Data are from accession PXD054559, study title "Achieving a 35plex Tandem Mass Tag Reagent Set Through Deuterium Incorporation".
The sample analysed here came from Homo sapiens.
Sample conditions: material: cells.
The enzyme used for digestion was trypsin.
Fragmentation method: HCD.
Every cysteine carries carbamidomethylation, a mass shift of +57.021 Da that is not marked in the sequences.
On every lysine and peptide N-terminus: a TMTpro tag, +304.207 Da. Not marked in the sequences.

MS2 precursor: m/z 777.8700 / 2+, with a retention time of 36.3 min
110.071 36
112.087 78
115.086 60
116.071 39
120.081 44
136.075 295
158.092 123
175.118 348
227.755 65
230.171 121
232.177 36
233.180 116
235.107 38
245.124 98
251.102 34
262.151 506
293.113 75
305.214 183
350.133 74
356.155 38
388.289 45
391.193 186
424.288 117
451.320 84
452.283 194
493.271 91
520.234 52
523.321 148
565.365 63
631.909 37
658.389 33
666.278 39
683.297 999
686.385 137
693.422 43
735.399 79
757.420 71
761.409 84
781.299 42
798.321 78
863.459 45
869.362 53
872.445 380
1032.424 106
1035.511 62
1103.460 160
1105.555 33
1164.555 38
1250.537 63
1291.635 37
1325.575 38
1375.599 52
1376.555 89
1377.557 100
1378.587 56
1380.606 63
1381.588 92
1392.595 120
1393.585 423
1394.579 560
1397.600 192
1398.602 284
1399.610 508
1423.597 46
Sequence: FAYADYEESR
ID confidence: confident, 99%
Mods: only the fixed ones
Formula: C64[13C]7H100N14[15N]2O23
Calculated mass: 1553.7323 Da
Precursor mass error: -4.4 ppm
Share of listed intensity explained: 55%
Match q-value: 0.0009
From protein: Cleavage stimulation factor subunit 3 (CSTF3, Q12996)
Position in protein: 344-353
Peptide ends: one end was not made by the enzyme
Order not fixed by the main ion series: none
Assigned peaks: y1 +R 175.118; y2 +S 262.151; y3 +E 391.193; y4 +E 520.234; y5 +Y 683.297; y6 +D 798.321; y7 +A 869.362; y8 +Y 1032.424; y9 +A 1103.460; b1 +F 452.283; b2 +A 523.321; b3 +Y 686.385; b4 +A 757.420; b5 +D 872.445; b6 +Y 1035.511; b7 +E 1164.555; y1-NH3 158.092; y2-NH3 245.124; y5-NH3 666.278; y6-NH3 781.299; a1 424.288; a3 658.389; int(AY) 235.107; int(YE) 293.113; int(YAD) 350.133; imm. R-NH3 112.087; imm. F 120.081; imm. Y 136.075; tag ion 305.214